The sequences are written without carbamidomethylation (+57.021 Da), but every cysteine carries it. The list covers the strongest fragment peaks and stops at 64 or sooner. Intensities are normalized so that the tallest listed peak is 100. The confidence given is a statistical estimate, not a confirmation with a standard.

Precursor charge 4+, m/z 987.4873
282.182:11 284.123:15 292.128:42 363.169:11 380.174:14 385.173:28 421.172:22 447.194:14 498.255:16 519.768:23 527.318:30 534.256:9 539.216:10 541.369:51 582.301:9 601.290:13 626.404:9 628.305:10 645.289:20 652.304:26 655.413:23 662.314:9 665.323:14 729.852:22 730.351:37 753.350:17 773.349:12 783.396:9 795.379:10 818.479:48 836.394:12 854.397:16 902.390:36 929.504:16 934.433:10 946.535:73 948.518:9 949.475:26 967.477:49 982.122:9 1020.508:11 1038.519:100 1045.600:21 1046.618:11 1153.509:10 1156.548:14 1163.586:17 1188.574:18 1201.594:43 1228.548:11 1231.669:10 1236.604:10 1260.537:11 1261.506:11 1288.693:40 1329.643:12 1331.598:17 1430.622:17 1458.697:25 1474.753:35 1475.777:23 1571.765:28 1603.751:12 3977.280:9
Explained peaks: y_5 541.369 | y_6 655.413 | y_7 818.479 | y_8 946.535 | y_9 1045.600 | y_11 1231.669 | y_12 1288.693 | y_13 1474.753 | y_21(2+) 1188.574 | b_6 539.216 | b_7 652.304 | b_8 753.350 | b_9 854.397 | b_10 967.477 | b_11 1038.519 | b_11(2+) 519.768 | b_12 1201.594 | b_12(2+) 601.290 | b_13 1329.643 | b_13(2+) 665.323 | b_14 1458.697 | b_14(2+) 729.852 | b_15 1571.765 | y_8-NH3 929.504 | y_22-NH3(2+) 1236.604 | b_9-H2O 836.394 | b_10-H2O 949.475 | b_11-H2O 1020.508 | b_23-NH3(2+) 1228.548 | int. PAI 282.182 | int. YQ 292.128 | int. PTAD 385.173 | int. YQE 421.172 | int. PTADL 498.255 | int. YQEL 534.256 | int. PTADLM(ox) 645.289 | b_14(2+)+i 730.351
Likeliest peptide: GGASEHITTLAYQELPTADLM(ox)QEWGDAVQYNPAIIK (firm)
PTMs: oxidation on M21
Elemental formula: C175H268N44O58S
Theoretical neutral mass: 3945.9095 Da
Error: +2.7 ppm
Intensity explained: 73%
Backbone bonds with an ion: 18 of 35
Protein: Complement component C8 beta chain (C8B, P07358)
Location: 429-464
Protein's organism: Homo sapiens
Residues the ladder does not order: G1-H6, P16-E23, D26-A27, P32-K36

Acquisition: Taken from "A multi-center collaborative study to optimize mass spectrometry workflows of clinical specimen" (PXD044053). The sample material stems from Homo sapiens. The protease used was trypsin. Precursor fragmentation: HCD.